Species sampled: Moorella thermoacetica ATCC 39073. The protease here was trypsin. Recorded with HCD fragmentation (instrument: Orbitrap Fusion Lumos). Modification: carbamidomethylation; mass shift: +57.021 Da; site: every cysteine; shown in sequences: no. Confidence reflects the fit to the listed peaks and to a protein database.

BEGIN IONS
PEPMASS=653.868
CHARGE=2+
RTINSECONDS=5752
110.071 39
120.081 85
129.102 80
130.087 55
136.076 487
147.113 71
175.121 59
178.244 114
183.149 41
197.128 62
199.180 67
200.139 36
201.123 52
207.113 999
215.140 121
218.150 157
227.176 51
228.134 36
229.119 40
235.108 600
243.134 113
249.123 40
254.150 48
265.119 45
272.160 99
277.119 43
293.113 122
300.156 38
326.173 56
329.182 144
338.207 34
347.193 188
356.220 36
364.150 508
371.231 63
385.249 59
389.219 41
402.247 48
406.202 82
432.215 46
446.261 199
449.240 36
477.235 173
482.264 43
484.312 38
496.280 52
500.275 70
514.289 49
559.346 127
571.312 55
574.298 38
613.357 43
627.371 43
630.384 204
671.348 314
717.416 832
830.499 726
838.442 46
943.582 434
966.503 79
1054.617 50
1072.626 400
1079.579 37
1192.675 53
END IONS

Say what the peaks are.
- 207.113: a2
- 717.416: y7
- 830.499: y8
- 235.108: b2
- 364.150: b3
- 136.076: Imm-Y
- 943.582: y9
- 1072.626: y10
- 630.384: y6
- 446.261: y4
- 347.193: y3
- 477.235: b4
- 218.150: y2
- 329.182: y3-H2O
- 559.346: y5
- 293.113: int. YE
- 215.140: int. EL-CO
- 243.134: int. EL
- 272.160: int. LSA
- 129.102: y1-H2O
- 147.113: y1
- 199.180: int. LL-CO
- 371.231: int. SALV
- 130.087: y1-NH3
- 201.123: y2-NH3
- 227.176: int. LL
- 1054.617: y10-H2O
- 254.150: int. LSA-H2O
- 265.119: int. YE-CO
- 613.357: y6-NH3
- 229.119: int. VE
- 300.156: int. VEA
- 200.139: y2-H2O
- 356.220: int. ELL
- 449.240: a4
- 338.207: int. ELL-H2O

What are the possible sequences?
AYELLSALVEAK
Posterior probability: 0.99

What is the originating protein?
Uncharacterized protein (MOOR_16160, A0A1J5JYR3, Neomoorella thermoacetica), residues 42 to 53.

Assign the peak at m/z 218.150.
Assignment for m/z 218.150: y2, i.e. the last 2 residues (AK), charge 1+.